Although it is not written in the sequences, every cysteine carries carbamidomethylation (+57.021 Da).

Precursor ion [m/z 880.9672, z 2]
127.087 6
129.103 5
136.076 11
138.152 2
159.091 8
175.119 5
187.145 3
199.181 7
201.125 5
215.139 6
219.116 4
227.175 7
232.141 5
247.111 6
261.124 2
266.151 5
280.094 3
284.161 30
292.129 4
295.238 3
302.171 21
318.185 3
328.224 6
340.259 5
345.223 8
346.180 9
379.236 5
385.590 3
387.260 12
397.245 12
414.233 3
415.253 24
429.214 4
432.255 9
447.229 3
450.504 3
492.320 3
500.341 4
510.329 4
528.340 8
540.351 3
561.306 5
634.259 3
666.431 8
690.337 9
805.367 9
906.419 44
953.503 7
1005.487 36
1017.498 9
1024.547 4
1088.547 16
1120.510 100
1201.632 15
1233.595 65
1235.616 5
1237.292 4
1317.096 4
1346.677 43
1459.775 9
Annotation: 175.119 y1, 232.141 y2, 345.223 y3, 432.255 y4, 561.306 y5, 690.337 y6, 805.367 y7, 906.419 y8, 1005.487 y9, 1120.510 y10, 1233.595 y11, 1346.677 y12, 1459.775 y13, 201.125 b2, 302.171 b3, 415.253 b4, 528.340 b5, 284.161 b3-H2O, 397.245 b4-H2O, 510.329 b5-H2O, 387.260 a4, 500.341 a5, 187.145 internal-TL-CO, 199.181 internal-LL-CO, 215.139 internal-TL, 227.175 internal-LL, 328.224 internal-TLL, 340.259 internal-LLI
Match: ISTLLIDVTDEESIGR (99%)
Formula: C75H129N19O29
Mass error: -0.3 ppm
Share of listed intensity explained: 74%
Bonds covered: 14 of 15
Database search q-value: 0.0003
Precursor neutral mass: 1759.920 Da

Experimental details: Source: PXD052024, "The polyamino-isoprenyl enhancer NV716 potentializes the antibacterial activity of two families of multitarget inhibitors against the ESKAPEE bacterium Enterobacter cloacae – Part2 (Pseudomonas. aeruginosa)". Source species: Pseudomonas aeruginosa BWHPSA046. Sample details: strain: PAO1; material: total cell lysate; extract: streptavidin enrichment of desthiobiotin-clicked proteins. Protein cleavage by trypsin. MS used: Q Exactive Plus. Fragment m/z values are singly charged equivalents where a charge could be assigned, and as recorded otherwise.